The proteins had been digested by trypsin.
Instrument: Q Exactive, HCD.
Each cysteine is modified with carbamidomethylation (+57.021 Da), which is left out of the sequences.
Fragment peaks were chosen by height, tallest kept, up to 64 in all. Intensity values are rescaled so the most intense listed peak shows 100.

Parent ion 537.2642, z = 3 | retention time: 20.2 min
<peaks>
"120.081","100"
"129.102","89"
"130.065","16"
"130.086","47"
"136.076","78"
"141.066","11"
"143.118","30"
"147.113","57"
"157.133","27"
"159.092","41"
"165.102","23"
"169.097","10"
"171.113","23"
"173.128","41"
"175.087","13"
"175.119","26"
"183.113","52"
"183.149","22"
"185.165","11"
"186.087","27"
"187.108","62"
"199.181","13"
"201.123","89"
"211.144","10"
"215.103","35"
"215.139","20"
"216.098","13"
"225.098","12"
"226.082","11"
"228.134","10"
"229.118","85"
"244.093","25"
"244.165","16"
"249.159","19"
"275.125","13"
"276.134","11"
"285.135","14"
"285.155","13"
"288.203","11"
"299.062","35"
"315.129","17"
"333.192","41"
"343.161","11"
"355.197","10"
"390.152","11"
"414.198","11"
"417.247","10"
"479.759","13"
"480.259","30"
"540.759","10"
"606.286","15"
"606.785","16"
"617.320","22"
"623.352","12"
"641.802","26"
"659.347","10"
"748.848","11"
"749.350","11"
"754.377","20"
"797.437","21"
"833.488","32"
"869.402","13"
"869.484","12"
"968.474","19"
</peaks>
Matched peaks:
Imm-F 120.081
a2+ 201.123
y1-H2O+ 129.102
b2+ 229.118
y1+ 147.113
y1-NH3+ 130.086
y2+ 333.192
Imm-W 159.092
y3+ 480.259
y10++ 641.802
y4+ 617.320
y5+ 754.377
y7+ 968.474
ANE internal 315.129
y9++ iso1 606.785
y9++ 606.286
VAN internal 285.155
y6+ 869.402
DHH internal 390.152
NEV internal 343.161
VANE internal 414.198
y12++ iso1 749.350
y12++ 748.848
Matches: {"LDVANEVDHHFWK": "99%"}
PTMs: none; Measured neutral mass: 1608.771 Da